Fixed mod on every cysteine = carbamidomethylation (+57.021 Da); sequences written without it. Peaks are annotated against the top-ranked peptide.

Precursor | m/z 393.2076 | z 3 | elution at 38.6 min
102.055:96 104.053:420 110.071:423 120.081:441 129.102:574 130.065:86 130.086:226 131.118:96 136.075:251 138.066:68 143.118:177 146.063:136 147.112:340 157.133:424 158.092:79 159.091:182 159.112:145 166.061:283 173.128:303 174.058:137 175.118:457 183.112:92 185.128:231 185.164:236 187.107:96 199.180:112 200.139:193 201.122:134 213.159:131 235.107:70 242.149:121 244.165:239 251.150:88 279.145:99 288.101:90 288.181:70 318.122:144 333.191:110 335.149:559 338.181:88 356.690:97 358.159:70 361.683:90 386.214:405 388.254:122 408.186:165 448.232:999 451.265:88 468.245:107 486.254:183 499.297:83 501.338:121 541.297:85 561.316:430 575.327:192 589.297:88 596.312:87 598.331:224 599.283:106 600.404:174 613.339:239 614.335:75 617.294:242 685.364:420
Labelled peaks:
175.118: y1 +R
335.149: y2 +C
448.232: y3 +L
561.316: y4 +L
486.254: b4
617.294: b5 +M
158.092: y1-NH3
318.122: y2-NH3
468.245: b4-H2O
599.283: b5-H2O
356.690: b6-H2O^2
589.297: a5
358.159: int. LDE
102.055: immonium E
104.053: immonium M
Putative peptide: KLDEMLLCR
Est. probability: 99%
Modified residues: only the fixed ones | Calculated monoisotopic mass: 1176.5995 Da | Matched intensity: 31% | Protein: ATP synthase subunit b (LOC116289909, A0A6P8HAR8) | Neutral mass: 1176.601 Da | Order not fixed by the main ion series: K1-E4

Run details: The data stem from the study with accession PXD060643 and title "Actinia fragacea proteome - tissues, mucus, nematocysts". The sample material stems from Actinia fragacea. Conditions of this sample: material: nematocysts; extract: SDT buffer protein extract, trypsin digest. Proteins were proteolysed with trypsin. The spectra were recorded on Q Exactive HF.